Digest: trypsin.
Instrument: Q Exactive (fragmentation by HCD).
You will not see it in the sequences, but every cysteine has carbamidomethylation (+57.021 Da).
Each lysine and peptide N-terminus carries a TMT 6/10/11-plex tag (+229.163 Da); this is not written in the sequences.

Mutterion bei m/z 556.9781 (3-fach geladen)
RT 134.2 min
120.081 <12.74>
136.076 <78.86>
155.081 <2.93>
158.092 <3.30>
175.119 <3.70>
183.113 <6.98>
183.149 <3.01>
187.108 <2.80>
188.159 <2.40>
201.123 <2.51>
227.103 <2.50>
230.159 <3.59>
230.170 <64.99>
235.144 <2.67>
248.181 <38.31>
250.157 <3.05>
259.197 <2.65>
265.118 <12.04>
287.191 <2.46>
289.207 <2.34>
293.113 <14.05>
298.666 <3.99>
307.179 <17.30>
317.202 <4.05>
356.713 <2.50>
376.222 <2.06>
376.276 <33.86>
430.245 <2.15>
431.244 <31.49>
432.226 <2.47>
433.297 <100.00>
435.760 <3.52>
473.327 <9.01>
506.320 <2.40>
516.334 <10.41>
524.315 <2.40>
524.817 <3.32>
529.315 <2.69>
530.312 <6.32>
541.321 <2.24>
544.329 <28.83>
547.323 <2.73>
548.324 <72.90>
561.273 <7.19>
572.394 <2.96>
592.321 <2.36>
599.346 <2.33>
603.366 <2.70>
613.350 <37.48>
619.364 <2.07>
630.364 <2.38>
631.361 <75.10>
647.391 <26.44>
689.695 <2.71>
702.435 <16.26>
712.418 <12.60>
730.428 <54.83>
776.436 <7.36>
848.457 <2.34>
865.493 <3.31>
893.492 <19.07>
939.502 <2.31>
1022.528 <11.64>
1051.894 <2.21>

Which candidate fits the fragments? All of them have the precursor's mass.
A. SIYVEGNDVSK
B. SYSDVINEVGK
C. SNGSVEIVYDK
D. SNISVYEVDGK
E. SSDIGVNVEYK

Chosen: D (SNISVYEVDGK).

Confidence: 0.99
Annotation: 136.08 is Y immonium, 183.11 is IS-H2O internal, 187.11 is SV internal, 201.12 is IS internal, 230.17 is cleaved tag, 265.12 is YE-CO internal, 289.21 is a1, 293.11 is YE internal, 317.20 is b1, 376.28 is y1, 431.24 is b2, 433.30 is y2, 516.33 is a3, 530.31 is y3-H2O, 544.33 is b3, 548.32 is y3, 603.37 is a4, 613.35 is b4-H2O, 630.36 is y4-NH3, 631.36 is b4, 647.39 is y4, 702.44 is a5, 712.42 is b5-H2O, 730.43 is b5, 776.44 is y5, 865.49 is a6, 893.49 is b6, 939.50 is y6, 1022.53 is b7